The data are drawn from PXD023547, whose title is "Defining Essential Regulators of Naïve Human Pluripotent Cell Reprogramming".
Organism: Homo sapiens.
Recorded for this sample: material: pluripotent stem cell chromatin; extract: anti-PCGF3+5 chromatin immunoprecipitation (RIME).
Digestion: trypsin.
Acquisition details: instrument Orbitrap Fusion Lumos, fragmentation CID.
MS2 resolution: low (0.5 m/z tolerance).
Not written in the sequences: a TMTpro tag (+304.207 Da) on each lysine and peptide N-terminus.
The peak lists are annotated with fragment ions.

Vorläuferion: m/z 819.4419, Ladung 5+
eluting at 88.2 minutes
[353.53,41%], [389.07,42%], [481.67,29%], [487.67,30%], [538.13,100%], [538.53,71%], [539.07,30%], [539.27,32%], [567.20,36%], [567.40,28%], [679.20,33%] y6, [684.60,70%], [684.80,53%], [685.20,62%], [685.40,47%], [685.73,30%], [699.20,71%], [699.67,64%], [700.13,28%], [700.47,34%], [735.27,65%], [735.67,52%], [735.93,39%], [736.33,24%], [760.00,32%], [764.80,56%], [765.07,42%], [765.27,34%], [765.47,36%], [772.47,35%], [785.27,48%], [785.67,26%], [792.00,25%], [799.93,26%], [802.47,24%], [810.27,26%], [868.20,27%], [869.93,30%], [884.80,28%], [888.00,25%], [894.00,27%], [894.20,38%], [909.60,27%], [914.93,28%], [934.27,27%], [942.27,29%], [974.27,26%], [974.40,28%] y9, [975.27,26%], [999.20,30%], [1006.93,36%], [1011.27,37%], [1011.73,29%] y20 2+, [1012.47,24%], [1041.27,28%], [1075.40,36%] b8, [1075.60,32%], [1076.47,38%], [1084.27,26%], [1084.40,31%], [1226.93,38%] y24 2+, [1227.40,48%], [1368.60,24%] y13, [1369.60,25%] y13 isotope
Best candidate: AMQAAGQIPATALLPTMTPDGLAVTPTPVPVVGSQMTR
Certainty: 0.60
Other contenders: none
Neutral mass: 4092.173 Da